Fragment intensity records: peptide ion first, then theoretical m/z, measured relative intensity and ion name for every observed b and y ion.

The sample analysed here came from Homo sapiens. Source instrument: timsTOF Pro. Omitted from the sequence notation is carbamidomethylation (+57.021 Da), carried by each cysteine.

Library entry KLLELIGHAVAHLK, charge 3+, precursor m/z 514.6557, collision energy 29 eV
260.20 69 y2
388.23 46 y7²⁺
397.26 45 y3
416.74 31 y8²⁺
452.78 48 b8²⁺
468.29 47 y4
473.29 43 y9²⁺
484.31 48 b4
488.30 46 b9²⁺
529.83 35 y10²⁺
537.84 39 b10²⁺
567.36 40 y5
573.36 7 b11²⁺
594.35 18 y11²⁺
597.40 16 b5
638.40 100 y6
641.89 23 b12²⁺
650.89 34 y12²⁺
698.43 18 b13²⁺
707.43 71 y13²⁺
710.48 17 b6
767.50 52 b7
775.46 36 y7
832.48 55 y8
904.56 8 b8
945.56 34 y9
1058.65 26 y10

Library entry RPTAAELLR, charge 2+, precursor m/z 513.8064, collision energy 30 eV
288.20 35 y2
401.29 49 y3
426.25 48 b4
497.28 14 b5
530.33 37 y4
601.37 54 y5
626.33 51 b6
672.40 15 y6
739.41 100 b7
773.45 37 y7
852.49 16 b8
870.50 72 y8

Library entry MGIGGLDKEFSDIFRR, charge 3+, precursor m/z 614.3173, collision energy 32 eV
296.19 37 y4²⁺
302.15 9 b3
451.23 45 b9²⁺
470.75 12 y7²⁺
535.27 100 y8²⁺
568.28 13 b11²⁺
591.37 57 y4
599.32 49 y9²⁺
625.79 29 b12²⁺
656.84 47 y10²⁺
706.40 24 y5
713.38 20 y11²⁺
741.89 24 y12²⁺
770.40 96 y13²⁺
772.40 22 b8
793.43 17 y6
826.94 19 y14²⁺
833.92 13 b15²⁺
855.45 69 y15²⁺
901.44 21 b9
940.50 14 y7
1069.54 10 y8
1250.57 23 b12

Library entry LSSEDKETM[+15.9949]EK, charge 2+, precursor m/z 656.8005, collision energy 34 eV
417.20 43 b4
423.19 56 y3
524.24 100 y4
532.22 38 b5
653.28 81 y5
660.32 17 b6
781.38 62 y6
789.36 29 b7
890.41 57 b8
896.40 8 y7
1025.45 11 y8
1037.45 15 b9
1112.48 19 y9
1166.49 24 b10
1199.51 36 y10

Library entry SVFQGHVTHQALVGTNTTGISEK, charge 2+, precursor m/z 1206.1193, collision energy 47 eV
363.19 72 y3
755.38 58 b7
849.43 100 y8
856.43 36 b8
993.49 20 b9
1290.69 20 y13
1404.74 62 b13

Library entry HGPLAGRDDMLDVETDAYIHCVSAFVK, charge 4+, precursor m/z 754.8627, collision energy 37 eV
246.18 33 y2
276.16 59 y5²⁺
460.22 59 b9²⁺
474.24 82 y8²⁺
476.26 45 b5
525.74 10 b10²⁺
530.78 100 y9²⁺
551.32 56 y5
582.28 32 b11²⁺
612.32 46 y10²⁺
639.80 61 b12²⁺
647.83 46 y11²⁺
650.39 71 y6
689.33 56 b13²⁺
705.35 49 y12²⁺
753.85 42 b14²⁺
755.87 53 y13²⁺
804.41 10 b8
810.42 79 y7
861.89 51 b16²⁺
897.41 25 b17²⁺
919.44 23 b9
927.44 76 y16²⁺
947.48 46 y8
978.94 10 b18²⁺
1035.48 64 b19²⁺
1049.50 11 y18²⁺
1060.56 23 y9
1277.08 34 b23²⁺

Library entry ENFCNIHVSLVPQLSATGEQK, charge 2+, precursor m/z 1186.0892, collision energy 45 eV
461.24 58 y4
551.19 39 b4
562.28 32 y5
665.23 45 b5
720.35 30 y7
915.38 100 b7
1058.55 38 y10
1313.63 42 b11

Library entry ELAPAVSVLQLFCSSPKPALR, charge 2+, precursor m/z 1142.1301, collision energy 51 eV
243.13 35 b2
288.20 58 y2
314.17 100 b3
456.29 84 y4
482.26 43 b5
581.33 63 b6
584.39 71 y5
668.36 34 b7
681.44 27 y6
767.43 72 b8
768.47 90 y7
855.50 37 y8
880.51 17 b9
1008.57 16 b10
1015.54 37 y9
1121.66 45 b11
1162.60 34 y10
1275.69 24 y11
1515.79 11 b14
1516.83 11 y13

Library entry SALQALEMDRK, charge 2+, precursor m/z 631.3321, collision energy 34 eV
272.16 24 b3
303.21 100 y2
418.24 35 y3
471.26 46 b5
549.28 11 y4
678.32 38 y5
791.41 9 y6
862.45 50 y7
990.50 36 y8

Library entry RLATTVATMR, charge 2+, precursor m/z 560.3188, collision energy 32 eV
306.16 33 y2
407.21 35 y3
478.24 37 y4
543.32 40 b5
577.31 23 y5
642.39 100 b6
678.36 42 y6
713.43 17 b7
779.41 15 y7
814.48 42 b8
850.45 9 y8
945.52 17 b9
963.53 33 y9

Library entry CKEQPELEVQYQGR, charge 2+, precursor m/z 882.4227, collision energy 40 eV
289.13 83 b2
418.18 100 b3
523.26 66 y4
546.23 65 b4
643.29 41 b5
651.32 32 y5
750.39 96 y6
879.43 40 y7
885.41 67 b7
992.52 11 y8
1121.56 50 y9
1218.61 33 y10
1475.71 25 y12